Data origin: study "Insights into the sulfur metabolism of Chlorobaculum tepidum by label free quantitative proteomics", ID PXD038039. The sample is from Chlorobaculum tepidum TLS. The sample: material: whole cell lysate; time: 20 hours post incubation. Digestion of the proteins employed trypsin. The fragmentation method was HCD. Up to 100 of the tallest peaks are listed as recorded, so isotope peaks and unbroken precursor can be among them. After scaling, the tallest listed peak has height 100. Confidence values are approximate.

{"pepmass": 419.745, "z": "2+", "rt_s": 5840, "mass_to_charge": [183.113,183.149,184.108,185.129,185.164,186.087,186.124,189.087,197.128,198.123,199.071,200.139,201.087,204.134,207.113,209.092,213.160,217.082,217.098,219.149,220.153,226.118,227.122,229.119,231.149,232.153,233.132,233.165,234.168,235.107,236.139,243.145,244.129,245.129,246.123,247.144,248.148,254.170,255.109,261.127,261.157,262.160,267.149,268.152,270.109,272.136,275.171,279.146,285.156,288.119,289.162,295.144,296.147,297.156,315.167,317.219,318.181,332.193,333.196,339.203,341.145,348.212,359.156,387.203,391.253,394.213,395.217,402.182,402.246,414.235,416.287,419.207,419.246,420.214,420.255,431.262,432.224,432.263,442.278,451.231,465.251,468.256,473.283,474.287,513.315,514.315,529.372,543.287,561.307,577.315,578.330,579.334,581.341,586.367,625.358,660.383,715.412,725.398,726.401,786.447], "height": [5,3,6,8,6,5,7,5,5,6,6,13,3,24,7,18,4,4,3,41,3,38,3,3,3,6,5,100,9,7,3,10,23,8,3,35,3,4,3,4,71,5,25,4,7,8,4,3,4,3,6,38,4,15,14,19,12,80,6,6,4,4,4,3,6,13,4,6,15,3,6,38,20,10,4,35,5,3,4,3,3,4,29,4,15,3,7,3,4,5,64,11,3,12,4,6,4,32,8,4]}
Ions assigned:
- y3 +ANK, 332.193
- y4 +V, 431.262
- y6 +FF, 725.398
- b2 +IF, 261.157
- b5 +FVA, 578.330
- y2-H2O, 243.145
- y2-NH3, 244.129
- y3-NH3, 315.167
- y4-NH3, 414.235
- y5-NH3, 561.307
- a2, 233.165
- internal VAN, 285.156
- internal FVA, 318.181
- internal FFV, 394.213
- internal FVAN, 432.224
- internal FFVA, 465.251
- a2 M+1, 234.168
- b2 M+1, 262.160
- y3 M+1, 333.196
- internal FFV M+1, 395.217
- y4 M+1, 432.263
- b5 M+1, 579.334
- y6 M+1, 726.401
Top hit: IFFVANK 0.99
Mods: none
Cleavages seen: 5 of 6
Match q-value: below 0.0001
Protein: GTPase Der (der, Q8KBK3)
Location: 115-121
Measured neutral mass: 837.475 Da